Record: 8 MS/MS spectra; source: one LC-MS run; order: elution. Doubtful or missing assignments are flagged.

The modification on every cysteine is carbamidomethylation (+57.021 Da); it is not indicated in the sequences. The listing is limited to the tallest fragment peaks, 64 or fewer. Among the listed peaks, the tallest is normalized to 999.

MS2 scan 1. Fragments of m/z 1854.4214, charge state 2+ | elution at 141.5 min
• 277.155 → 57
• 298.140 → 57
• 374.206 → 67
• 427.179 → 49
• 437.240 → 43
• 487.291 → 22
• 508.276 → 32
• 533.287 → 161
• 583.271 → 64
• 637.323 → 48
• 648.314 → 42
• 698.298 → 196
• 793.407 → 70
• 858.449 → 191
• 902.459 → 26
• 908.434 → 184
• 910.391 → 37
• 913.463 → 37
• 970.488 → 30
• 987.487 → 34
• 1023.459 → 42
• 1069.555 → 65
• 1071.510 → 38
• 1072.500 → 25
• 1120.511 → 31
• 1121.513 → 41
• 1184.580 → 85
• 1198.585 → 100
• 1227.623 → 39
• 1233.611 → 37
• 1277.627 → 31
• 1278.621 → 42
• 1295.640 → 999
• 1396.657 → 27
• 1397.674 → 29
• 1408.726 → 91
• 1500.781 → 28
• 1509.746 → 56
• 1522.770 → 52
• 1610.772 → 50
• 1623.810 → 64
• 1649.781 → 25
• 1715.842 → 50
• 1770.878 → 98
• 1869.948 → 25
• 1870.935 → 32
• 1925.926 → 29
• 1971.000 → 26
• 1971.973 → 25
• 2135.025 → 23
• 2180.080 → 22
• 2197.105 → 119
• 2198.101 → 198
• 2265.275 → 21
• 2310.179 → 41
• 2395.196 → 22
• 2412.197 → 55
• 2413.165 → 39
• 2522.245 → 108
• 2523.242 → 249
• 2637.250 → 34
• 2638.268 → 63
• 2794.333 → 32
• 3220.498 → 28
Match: IYPLPEAEGVDPDLPETVFTNLPPNEPIDCVVR selected as M+2 (prob. 95%) or IYPLPEAEGVDPDLPETVFTN[Deamidated]LPPNEPIDCVVR selected as M+1 (prob. 5%)
Modifications: only the fixed ones | Calculated monoisotopic mass: 3704.8284 Da | Share of listed intensity explained: 72% | Cleavages seen: 21 of 32 | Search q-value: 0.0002 | From protein: C2 domain-containing protein (NEMVEDRAFT_v1g98802, A7RZG6) | Species: Nematostella vectensis | Residues the ladder does not order: I1-Y2, P5-E8, P12-D13, P15-E16, P24-N25, P27-I28, C30-R33
What each peak is, taking the likeliest candidate: 277.155 -> b2, 298.140 -> internal PEA, 374.206 -> b3, 427.179 -> internal PEAE, 437.240 -> internal PLPE, 487.291 -> b4, 508.276 -> internal PLPEA, 533.287 -> y4, 583.271 -> internal PEAEGV, 637.323 -> internal PLPEAE, 648.314 -> y5, 858.449 -> y7, 913.463 -> b8, 970.488 -> b9, 987.487 -> y8, 1069.555 -> b10, 1184.580 -> b11, 1198.585 -> y10, 1277.627 -> y11-H2O, 1278.621 -> y11-NH3, 1295.640 -> y11, 1396.657 -> b13, 1408.726 -> y12, 1509.746 -> b14, 1522.770 -> y13, 1623.810 -> y14, 1770.878 -> y15, 1869.948 -> y16, 1971.000 -> y17, 2180.080 -> y19-NH3, 2197.105 -> y19, 2198.101 -> y19 M+1, 2310.179 -> y20, 2522.245 -> y22, 2523.242 -> y22 M+1

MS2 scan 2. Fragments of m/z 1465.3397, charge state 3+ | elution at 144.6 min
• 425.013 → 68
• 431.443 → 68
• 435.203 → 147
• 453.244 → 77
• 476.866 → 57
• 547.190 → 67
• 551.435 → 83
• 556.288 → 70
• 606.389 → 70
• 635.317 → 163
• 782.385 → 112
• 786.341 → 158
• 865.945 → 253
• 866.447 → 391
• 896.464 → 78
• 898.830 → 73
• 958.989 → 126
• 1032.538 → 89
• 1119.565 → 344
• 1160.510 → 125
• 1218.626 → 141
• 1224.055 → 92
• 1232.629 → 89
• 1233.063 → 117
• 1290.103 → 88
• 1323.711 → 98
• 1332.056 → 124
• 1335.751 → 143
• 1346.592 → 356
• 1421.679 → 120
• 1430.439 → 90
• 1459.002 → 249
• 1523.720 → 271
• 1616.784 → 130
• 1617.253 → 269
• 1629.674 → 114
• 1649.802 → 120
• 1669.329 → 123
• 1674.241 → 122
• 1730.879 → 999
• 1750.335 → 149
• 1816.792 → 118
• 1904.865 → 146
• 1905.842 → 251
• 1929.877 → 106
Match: MPQNLSDMKDWPGEWICEEQ[Deamidated]WPSTNIVSHLFSLCQK selected as M+2 (prob. 75%) or MPQNLSDMKDWPGEWICEEQWPSTNIVSHLFSLCQK selected as M+3 (prob. 15%)
From protein: Xaa-Pro dipeptidyl-peptidase C-terminal domain-containing protein (NEMVEDRAFT_v1g136834, A7SXL0) | Species: Nematostella vectensis
What each peak is, taking the likeliest candidate: 435.203 -> y3, 453.244 -> internal PQNL, 635.317 -> y5, 782.385 -> y6, 786.341 -> b7, 865.945 -> y15++, 866.447 -> y15++ M+1, 958.989 -> y16++, 1032.538 -> y8, 1119.565 -> y9, 1160.510 -> b10, 1218.626 -> y10, 1224.055 -> y20-NH3++, 1346.592 -> b11, 1459.002 -> parent-NH3+++, 1523.720 -> y25++, 1616.784 -> y14-NH3, 1629.674 -> b14, 1674.241 -> y27++, 1730.879 -> y15, 1904.865 -> y31++

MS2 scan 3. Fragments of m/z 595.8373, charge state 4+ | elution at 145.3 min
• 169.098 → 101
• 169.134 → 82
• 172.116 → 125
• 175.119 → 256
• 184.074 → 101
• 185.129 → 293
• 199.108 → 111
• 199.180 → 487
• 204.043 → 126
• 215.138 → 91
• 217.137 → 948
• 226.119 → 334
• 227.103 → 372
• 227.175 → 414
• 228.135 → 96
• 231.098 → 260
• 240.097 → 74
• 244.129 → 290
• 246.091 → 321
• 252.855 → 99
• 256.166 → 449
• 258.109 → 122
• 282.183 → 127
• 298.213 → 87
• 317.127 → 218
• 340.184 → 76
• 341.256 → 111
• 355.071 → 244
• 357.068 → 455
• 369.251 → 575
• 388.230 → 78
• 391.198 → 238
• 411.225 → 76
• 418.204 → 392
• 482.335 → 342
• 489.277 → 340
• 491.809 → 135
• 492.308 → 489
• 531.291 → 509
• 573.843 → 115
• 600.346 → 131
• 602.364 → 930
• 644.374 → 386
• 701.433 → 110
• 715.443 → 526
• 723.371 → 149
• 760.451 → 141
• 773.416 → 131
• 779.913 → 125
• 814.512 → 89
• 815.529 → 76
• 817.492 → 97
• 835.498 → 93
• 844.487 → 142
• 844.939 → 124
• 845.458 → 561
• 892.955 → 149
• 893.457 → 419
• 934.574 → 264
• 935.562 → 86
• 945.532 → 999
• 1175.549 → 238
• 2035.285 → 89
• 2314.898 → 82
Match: ILIAAIPEIAAKDWTEIINER selected as M+1 (prob. 99%)
Modifications: none | Calculated monoisotopic mass: 2378.3209 Da | Share of listed intensity explained: 33% | Cleavages seen: 11 of 20 | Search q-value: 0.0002 | From protein: S-methyl-5'-thioadenosine phosphorylase (v1g214799, A7SN31) | Species: Nematostella vectensis | Residues the ladder does not order: I3-A5, P7-E8, A10-K12, D13-T15, N19-E20
What each peak is: 175.119 -> y1, 199.180 -> a2, 227.175 -> b2, 256.166 -> internal IAA, 282.183 -> internal AIP, 298.213 -> internal LIA, 340.184 -> internal IPE, 369.251 -> internal LIAA, 411.225 -> internal AIPE, 418.204 -> y3, 482.335 -> b5, 531.291 -> y4, 644.374 -> y5, 723.371 -> y12++, 773.416 -> y6, 779.913 -> y13++, 892.955 -> y15++, 893.457 -> y15++ M+1, 1175.549 -> y9

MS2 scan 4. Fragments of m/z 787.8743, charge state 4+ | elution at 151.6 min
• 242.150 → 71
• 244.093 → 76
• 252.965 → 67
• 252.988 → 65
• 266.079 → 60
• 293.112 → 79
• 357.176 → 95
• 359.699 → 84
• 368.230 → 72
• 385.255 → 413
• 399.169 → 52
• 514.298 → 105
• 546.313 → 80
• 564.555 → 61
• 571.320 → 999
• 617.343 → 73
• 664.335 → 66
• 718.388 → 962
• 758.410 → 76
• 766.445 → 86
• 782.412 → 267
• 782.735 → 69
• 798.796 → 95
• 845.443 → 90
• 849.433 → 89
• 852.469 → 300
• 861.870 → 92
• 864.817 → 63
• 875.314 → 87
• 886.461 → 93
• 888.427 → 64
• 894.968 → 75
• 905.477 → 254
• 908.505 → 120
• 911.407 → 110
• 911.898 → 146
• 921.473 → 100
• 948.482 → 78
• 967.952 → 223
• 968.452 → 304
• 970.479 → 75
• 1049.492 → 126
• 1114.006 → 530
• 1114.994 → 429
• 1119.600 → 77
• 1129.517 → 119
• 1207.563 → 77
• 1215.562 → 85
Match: IQDKESEDVYCFAHVLYEMAFGEPLR selected as M+2 (prob. 90%)
Modifications: only the fixed ones | Calculated monoisotopic mass: 3145.4525 Da | Share of listed intensity explained: 56% | Cleavages seen: 11 of 25 | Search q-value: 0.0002 | From protein: PX domain-containing protein kinase-like protein (NEMVEDRAFT_v1g228135, A7RJF7) | Species: Nematostella vectensis | Residues the ladder does not order: I1-Q2, K4-Y10, C11-H14, Y17-E18, M19-A20, P24-R26
What each peak is: 242.150 -> b2, 244.093 -> internal QD, 293.112 -> internal YE, 357.176 -> b3, 359.699 -> y6++, 368.230 -> y3-NH3, 385.255 -> y3, 514.298 -> y4, 571.320 -> y5, 718.388 -> y6, 861.870 -> b14++, 911.407 -> b15++, 967.952 -> b16++, 968.452 -> b16++ M+1, 1049.492 -> parent+++, 1114.006 -> b18++, 1207.563 -> b10

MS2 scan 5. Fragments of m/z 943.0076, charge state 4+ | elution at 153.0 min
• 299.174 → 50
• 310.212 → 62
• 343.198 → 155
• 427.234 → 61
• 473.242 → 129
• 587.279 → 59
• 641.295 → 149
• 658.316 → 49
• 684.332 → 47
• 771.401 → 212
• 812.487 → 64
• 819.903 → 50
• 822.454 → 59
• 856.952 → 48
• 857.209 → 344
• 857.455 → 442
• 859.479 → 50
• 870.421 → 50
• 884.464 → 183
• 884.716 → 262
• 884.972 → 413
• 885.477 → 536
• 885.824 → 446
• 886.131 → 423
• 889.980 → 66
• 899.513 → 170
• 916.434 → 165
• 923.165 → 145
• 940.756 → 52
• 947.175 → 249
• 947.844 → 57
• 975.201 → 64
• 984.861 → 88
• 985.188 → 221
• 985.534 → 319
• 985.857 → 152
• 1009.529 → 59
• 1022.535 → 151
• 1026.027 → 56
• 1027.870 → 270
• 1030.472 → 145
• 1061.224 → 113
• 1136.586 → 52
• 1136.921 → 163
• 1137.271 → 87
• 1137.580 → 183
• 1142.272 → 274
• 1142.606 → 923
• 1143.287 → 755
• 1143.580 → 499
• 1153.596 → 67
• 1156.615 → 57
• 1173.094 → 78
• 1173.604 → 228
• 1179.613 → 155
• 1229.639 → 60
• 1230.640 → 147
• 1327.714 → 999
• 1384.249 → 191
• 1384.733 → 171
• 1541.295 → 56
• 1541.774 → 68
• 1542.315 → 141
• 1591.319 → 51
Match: TLQPFVENALPVIAQQMKDESVVVRDSAAWVLGR selected as M+2 (prob. 85%)
Modifications: none | Calculated monoisotopic mass: 3765.9876 Da | Share of listed intensity explained: 47% | Cleavages seen: 11 of 33 | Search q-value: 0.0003 | From protein: Importin N-terminal domain-containing protein (NEMVEDRAFT_v1g182805, A7RWP4) | Species: Nematostella vectensis | Residues the ladder does not order: T1-Q3, P4-V6, N8-A9, P11-V12, M17-D19, E20-D26, S27-R34
What each peak is: 299.174 -> internal NAL, 310.212 -> internal LPV, 343.198 -> b3, 473.242 -> internal PFVE, 587.279 -> internal PFVEN, 658.316 -> internal PFVENA, 822.454 -> y15++, 856.952 -> y31++++, 857.209 -> y31++++ M+1, 857.455 -> y31++++ M+2, 859.479 -> y8, 885.477 -> y24+++, 923.165 -> y25+++, 984.861 -> y27+++, 985.188 -> y27+++ M+1, 1009.529 -> y18++, 1027.870 -> y28+++, 1137.580 -> y20++, 1142.272 -> y31+++, 1142.606 -> y31+++ M+1, 1173.094 -> y21++, 1173.604 -> y21++ M+1, 1229.639 -> y22++, 1327.714 -> y24++, 1384.249 -> y25++, 1541.295 -> y28++

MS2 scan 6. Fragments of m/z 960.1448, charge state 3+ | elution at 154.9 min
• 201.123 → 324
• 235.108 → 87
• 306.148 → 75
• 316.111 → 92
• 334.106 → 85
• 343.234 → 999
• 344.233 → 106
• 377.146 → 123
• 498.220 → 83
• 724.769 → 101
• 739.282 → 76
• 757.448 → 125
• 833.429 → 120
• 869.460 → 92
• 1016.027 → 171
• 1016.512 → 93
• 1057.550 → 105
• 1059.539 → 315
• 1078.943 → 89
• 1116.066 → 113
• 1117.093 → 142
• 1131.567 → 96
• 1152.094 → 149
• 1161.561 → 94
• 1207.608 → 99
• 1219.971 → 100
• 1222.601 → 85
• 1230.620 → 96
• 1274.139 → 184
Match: LSMDEALSFAFTHLDDDIVTEAIPVK selected as M+1 (prob. 90%)
Modifications: none | Calculated monoisotopic mass: 2876.4154 Da | Share of listed intensity explained: 57% | Cleavages seen: 7 of 25 | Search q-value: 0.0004 | From protein: PPM-type phosphatase domain-containing protein (NEMVEDRAFT_v1g100712, A7S1G8) | Species: Nematostella vectensis | Residues the ladder does not order: L1-S2, M3-A6, F9-F11, T12-V19, T20-I23, P24-K26
What each peak is: 201.123 -> b2, 235.108 -> internal SF, 316.111 -> internal DEA, 334.106 -> internal SMD, 343.234 -> y3, 757.448 -> y7, 833.429 -> y15++, 1016.027 -> y18++, 1059.539 -> y19++, 1116.066 -> y20++, 1207.608 -> y22-NH3++

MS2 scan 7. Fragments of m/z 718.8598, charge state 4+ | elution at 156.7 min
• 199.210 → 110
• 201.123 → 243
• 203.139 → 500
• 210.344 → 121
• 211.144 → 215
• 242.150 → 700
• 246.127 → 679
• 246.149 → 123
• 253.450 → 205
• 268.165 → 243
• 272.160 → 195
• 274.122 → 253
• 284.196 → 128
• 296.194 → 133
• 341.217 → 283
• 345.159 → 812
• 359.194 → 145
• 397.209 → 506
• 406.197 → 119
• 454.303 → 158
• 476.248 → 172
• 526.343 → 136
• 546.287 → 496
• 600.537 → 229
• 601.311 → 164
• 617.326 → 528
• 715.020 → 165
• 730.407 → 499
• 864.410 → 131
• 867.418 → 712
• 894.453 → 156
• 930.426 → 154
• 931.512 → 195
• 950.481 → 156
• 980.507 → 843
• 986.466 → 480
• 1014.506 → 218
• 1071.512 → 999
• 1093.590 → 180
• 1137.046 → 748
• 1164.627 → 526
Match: VALSGELYTFMHHLWLENMPIGELA selected as M+1 (prob. 60%)
What each peak is: 203.139 -> y2, 284.196 -> b3, 1014.506 -> b17++, 1071.512 -> b18++, 1137.046 -> b19++

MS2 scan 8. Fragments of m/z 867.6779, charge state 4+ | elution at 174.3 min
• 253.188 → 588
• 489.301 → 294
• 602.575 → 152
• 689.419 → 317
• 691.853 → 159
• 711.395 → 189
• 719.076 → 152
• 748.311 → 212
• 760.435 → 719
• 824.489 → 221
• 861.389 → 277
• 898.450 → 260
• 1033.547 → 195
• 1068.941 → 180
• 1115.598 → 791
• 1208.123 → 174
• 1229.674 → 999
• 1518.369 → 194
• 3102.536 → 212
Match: AISCMGQILCTFGDELQAELPVCLPIFLDR selected as M+1 (prob. 60%)
What each peak is: 748.311 -> b7, 760.435 -> y6, 861.389 -> b8, 1033.547 -> y8, 1115.598 -> y9-NH3, 1229.674 -> y10

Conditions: Material from Nematostella vectensis was analysed. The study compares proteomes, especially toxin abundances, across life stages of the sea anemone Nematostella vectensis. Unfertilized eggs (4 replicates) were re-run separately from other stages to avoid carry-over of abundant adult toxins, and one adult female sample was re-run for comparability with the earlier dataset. The sample was digested using trypsin. Instrument: Q Exactive, HCD.